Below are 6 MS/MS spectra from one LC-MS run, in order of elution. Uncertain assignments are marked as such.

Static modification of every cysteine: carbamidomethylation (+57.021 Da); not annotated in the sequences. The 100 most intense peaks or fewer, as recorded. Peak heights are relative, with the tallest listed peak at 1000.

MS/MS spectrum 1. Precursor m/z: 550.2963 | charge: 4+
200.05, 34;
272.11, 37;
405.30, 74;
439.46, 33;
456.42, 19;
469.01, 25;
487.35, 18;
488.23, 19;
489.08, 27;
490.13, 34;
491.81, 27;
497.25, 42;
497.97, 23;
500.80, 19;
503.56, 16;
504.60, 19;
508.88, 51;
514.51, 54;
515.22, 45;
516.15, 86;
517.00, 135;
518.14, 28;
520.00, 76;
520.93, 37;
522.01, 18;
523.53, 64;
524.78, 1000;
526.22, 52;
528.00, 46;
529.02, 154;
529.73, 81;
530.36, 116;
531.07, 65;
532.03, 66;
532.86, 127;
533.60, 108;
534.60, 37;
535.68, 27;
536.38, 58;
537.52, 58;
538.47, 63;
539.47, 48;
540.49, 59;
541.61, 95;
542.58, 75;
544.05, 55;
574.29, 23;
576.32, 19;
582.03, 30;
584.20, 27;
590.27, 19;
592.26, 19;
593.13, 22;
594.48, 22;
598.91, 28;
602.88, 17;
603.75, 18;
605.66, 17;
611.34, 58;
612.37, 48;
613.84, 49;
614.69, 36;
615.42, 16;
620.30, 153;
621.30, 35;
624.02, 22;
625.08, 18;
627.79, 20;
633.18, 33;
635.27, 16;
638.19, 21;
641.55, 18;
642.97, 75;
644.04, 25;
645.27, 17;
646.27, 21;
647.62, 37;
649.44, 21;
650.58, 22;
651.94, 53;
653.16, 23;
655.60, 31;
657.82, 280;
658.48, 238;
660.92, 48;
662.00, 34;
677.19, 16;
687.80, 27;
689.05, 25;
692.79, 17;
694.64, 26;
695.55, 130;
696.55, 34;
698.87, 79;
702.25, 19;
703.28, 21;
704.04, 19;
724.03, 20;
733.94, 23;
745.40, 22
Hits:
1. N(+0.98)LLNRHEVILADIASHEPR (confidence 55%)
2. NLLN(+0.98)RHEVILADIASHEPR (confidence 35%)
Localization is not certain.
Annotated peaks, taking the likeliest candidate: {"695.55": "b12 2+", "529.73": "y14 3+", "272.11": "y2"}

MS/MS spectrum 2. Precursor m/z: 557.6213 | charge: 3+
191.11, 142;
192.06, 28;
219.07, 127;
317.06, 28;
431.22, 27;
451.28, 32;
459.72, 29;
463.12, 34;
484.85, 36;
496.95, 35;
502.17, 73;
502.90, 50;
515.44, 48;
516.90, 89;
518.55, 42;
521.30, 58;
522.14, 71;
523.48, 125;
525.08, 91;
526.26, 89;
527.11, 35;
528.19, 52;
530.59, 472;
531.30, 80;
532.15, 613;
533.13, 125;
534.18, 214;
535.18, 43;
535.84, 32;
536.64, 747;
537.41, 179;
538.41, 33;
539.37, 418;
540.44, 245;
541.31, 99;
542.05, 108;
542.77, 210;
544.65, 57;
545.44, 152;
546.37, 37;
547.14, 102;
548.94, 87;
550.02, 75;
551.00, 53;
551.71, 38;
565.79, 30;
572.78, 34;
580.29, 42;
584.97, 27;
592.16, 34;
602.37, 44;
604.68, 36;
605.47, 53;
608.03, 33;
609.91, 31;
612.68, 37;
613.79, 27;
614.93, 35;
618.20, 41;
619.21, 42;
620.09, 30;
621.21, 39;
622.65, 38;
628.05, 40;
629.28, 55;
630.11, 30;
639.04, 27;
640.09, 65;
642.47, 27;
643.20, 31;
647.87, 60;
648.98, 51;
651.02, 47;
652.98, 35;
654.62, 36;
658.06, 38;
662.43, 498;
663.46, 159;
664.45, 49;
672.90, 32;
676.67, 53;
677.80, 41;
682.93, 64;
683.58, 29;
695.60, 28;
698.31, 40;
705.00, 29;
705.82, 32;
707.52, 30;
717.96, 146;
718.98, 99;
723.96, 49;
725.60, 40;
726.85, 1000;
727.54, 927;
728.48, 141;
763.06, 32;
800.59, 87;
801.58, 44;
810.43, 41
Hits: no confident match

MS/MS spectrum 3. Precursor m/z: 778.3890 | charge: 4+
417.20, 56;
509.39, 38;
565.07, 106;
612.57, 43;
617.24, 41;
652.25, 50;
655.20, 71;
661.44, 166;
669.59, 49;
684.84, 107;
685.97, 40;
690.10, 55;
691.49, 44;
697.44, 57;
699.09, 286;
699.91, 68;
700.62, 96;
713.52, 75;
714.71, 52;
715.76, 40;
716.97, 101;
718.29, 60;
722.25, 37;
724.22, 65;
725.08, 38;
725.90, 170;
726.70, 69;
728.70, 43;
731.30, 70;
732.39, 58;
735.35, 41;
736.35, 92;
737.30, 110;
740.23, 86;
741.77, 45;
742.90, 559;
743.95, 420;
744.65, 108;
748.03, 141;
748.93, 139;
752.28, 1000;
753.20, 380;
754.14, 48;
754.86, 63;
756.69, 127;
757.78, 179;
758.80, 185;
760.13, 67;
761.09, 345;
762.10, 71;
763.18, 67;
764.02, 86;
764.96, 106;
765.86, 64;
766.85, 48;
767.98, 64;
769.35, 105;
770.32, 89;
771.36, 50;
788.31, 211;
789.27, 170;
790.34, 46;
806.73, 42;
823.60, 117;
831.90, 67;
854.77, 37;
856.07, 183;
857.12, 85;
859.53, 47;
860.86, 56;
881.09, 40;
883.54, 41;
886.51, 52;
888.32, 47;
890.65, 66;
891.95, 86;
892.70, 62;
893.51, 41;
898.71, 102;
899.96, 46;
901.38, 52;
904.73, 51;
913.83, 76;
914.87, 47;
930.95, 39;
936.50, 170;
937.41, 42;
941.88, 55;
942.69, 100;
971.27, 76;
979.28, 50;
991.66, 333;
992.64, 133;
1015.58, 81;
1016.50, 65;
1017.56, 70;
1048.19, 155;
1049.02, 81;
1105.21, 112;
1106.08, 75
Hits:
1. HQAFENEVN(+0.98)GRAEQVDGVINLGNSLIER as its M+1 isotope (confidence 60%)
2. HQ(+0.98)AFENEVNGRAEQVDGVINLGNSLIER as its M+1 isotope (confidence 10%)
Annotated peaks, taking the likeliest candidate: {"752.28": "y21 3+", "991.66": "b18 2+ or y27 3+", "788.31": "y7", "856.07": "b15 2+", "1048.19": "b19 2+", "1105.21": "b20 2+", "737.30": "b20 3+", "565.07": "y10 2+ or b15-H2O 3+", "898.71": "b25 3+", "700.62": "y13 2+", "1015.58": "y9", "1016.50": "y9 isotope", "417.20": "y3"}

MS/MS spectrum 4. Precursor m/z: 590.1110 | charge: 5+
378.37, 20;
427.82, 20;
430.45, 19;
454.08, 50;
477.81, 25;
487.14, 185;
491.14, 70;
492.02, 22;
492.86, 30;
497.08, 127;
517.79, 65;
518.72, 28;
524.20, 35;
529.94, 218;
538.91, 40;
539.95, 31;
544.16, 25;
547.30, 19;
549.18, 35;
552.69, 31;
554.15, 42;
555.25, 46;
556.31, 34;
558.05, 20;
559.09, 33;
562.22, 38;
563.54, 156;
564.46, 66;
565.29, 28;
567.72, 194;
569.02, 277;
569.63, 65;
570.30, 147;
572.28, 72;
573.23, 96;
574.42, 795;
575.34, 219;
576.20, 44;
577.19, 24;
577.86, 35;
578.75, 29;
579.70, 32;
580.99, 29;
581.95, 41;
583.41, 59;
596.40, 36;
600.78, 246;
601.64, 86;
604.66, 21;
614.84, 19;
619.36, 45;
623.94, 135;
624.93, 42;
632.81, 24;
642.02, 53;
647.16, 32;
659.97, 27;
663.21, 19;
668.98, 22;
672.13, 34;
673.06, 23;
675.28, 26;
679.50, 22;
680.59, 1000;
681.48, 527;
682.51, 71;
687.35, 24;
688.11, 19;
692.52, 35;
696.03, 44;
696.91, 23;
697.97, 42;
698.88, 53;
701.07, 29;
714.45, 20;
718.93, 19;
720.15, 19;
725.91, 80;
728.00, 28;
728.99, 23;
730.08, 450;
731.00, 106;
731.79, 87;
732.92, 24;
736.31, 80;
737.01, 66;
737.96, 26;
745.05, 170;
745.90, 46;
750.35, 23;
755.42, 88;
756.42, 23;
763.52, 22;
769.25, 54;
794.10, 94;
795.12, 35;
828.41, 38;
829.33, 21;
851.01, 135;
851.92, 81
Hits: no confident match

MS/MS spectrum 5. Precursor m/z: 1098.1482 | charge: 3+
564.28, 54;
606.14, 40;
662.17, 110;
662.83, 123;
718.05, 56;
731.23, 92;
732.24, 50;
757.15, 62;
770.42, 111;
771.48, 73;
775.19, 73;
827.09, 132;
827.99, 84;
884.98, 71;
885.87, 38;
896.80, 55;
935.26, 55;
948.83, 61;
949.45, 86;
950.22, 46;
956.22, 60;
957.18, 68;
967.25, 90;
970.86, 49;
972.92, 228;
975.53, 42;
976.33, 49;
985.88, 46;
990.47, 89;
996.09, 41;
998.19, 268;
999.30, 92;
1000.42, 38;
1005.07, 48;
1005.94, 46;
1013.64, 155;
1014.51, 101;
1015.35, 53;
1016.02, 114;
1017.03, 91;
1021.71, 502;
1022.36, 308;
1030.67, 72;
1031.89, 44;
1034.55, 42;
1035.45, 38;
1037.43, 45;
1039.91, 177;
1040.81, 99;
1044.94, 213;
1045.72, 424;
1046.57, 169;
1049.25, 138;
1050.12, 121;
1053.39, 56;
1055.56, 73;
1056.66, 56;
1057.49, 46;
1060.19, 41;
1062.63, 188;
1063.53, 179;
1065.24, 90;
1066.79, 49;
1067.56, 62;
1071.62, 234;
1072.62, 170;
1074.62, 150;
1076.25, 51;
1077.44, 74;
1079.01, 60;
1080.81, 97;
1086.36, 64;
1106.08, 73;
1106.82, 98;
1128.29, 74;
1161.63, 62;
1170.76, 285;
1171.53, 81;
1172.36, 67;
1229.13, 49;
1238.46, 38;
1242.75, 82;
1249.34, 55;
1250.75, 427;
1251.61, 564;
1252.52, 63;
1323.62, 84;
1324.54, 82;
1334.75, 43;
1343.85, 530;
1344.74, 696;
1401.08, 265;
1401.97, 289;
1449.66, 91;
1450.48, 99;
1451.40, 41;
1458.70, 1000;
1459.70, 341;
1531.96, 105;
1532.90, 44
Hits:
1. ASAFN(+0.98)NWCENAEEDLSEPVHCVSLNEIR as its M+1 isotope (confidence 55%)
2. ASAFN(+0.98)NWCEN(+0.98)AEEDLSEPVHCVSLNEIR (confidence 10%)
3. ASAFN(+0.98)N(+0.98)WCENAEEDLSEPVHCVSLNEIR (confidence 10%)
Annotated peaks, taking the likeliest candidate: {"1343.85": "y22 2+", "1021.71": "y25 3+", "1250.75": "y21 2+", "1170.76": "y20 2+", "1401.08": "y23 2+", "1013.64": "y17 2+", "1049.25": "y18 2+", "827.09": "y14 2+", "770.42": "y13 2+", "1531.96": "y25 2+", "731.23": "y6", "990.47": "y8", "949.45": "y16 2+", "1323.62": "y11", "1106.08": "y19 2+", "732.24": "y6 isotope", "606.14": "b6"}

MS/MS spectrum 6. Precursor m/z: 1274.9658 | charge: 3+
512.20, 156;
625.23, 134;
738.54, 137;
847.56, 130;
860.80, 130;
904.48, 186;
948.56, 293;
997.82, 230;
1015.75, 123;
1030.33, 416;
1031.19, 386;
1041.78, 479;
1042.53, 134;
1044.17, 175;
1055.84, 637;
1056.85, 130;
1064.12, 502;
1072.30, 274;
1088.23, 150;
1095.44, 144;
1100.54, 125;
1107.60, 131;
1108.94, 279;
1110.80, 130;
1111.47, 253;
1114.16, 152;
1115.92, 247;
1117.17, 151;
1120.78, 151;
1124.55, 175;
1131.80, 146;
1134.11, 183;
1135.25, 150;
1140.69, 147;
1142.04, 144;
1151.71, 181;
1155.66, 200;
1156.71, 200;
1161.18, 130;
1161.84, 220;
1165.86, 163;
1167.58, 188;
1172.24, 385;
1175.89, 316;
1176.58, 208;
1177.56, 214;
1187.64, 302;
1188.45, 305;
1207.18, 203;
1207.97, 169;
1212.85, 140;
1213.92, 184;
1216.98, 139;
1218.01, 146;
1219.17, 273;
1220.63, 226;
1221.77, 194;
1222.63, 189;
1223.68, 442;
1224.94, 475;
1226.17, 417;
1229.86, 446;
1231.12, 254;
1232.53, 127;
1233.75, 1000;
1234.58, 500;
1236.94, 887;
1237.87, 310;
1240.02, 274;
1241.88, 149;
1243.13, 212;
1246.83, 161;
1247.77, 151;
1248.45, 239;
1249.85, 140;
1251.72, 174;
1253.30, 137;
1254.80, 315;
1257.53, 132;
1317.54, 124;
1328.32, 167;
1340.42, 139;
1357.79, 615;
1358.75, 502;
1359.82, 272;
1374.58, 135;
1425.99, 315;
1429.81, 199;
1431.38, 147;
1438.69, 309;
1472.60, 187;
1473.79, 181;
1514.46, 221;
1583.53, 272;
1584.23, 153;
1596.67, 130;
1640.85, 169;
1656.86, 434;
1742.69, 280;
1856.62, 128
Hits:
1. DFPIAN(+0.98)GDRQSPVDIDTATAQHDPALQPLLISYDK (confidence 25%)
2. DFPIANGDRQ(+0.98)SPVDIDTATAQHDPALQPLLISYDK (confidence 10%)
Localization is not certain.
Annotated peaks, taking the likeliest candidate: {"1233.75": "b23 2+", "1236.94": "y34 3+", "1055.84": "y29 3+", "1357.79": "y12", "1358.75": "y12 isotope", "1041.78": "y19 2+", "1175.89": "b22 2+", "1187.64": "y33 3+", "948.56": "y8", "1155.66": "y21 2+", "1472.60": "y13", "1473.79": "y13 isotope", "512.20": "y4", "738.54": "y6", "625.23": "y5", "1107.60": "b21 2+", "1317.54": "b25 2+"}

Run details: Digestion of the proteins employed trypsin. Which fragmentation method? CID. Fragment m/z values are accurate only to about 0.5.